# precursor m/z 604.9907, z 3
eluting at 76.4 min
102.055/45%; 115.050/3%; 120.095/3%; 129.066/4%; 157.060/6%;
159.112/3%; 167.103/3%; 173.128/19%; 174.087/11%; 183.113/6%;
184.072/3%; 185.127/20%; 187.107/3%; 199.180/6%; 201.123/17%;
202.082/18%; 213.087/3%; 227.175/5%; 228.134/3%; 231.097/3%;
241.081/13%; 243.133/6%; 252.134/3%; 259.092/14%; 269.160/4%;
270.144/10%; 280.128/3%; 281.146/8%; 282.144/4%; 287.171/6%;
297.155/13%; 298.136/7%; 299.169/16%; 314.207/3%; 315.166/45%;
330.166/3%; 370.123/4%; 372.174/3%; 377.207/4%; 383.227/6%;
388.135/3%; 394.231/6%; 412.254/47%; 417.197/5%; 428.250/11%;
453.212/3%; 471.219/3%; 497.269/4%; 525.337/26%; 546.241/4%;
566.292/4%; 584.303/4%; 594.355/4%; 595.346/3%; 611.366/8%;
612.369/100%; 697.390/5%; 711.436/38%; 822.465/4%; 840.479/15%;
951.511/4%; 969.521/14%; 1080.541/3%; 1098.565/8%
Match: NSLISSLEEEVSILNR(+10) 99%
Elemental formula: C70[13C]6H131N17[15N]4O29
Precursor error: -0.1 ppm
Cleavages seen: 12 of 15
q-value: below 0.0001
Protein match: Nuclear mitotic apparatus protein 1 (NUMA1, Q14980)
Location: 1224-1239
Taxon: Homo sapiens
Fragment assignments: [(102.06, "imm. E"), (159.11, "internal VS-CO"), (173.13, "internal SL-CO"), (174.09, "a2+"), (183.11, "internal SL-H2O"), (184.07, "b2-H2O+"), (185.13, "y1+"), (187.11, "internal VS"), (199.18, "internal LI-CO"), (201.12, "internal SL"), (202.08, "b2+"), (227.18, "internal LI"), (228.13, "internal LN"), (231.10, "internal EE-CO"), (241.08, "internal EE-H2O"), (243.13, "internal LE"), (259.09, "internal EE"), (282.14, "y2-NH3+"), (287.17, "a3+"), (297.16, "b3-H2O+"), (298.14, "b3-NH3+"), (299.17, "y2+"), (314.21, "internal SLI"), (315.17, "b3+"), (330.17, "internal SLE"), (370.12, "internal EEE-H2O"), (372.17, "internal LEE"), (388.14, "internal EEE"), (412.25, "y3+"), (417.20, "internal SSLE"), (428.25, "b4+"), (497.27, "b5-H2O+"), (525.34, "y4+"), (584.30, "b6-H2O+"), (594.36, "y5-H2O+"), (595.35, "y5-NH3+"), (612.37, "y5+"), (697.39, "b7-H2O+"), (711.44, "y6+"), (822.47, "y7-H2O+"), (840.48, "y7+"), (951.51, "y8-H2O+"), (969.52, "y8+"), (1098.57, "y9+")]

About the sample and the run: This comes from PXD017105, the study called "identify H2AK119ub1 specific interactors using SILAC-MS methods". Source organism: Homo sapiens. Sample conditions: strain: HEK293T; material: nuclear extract pull-down; extract: mononucleosome pull-down, in-gel digest; bait: H2AK119ub1 mononucleosome and unmodified H2A mononucleosome mixed. The digesting enzyme was trypsin. Which instrument and fragmentation? Q Exactive and HCD.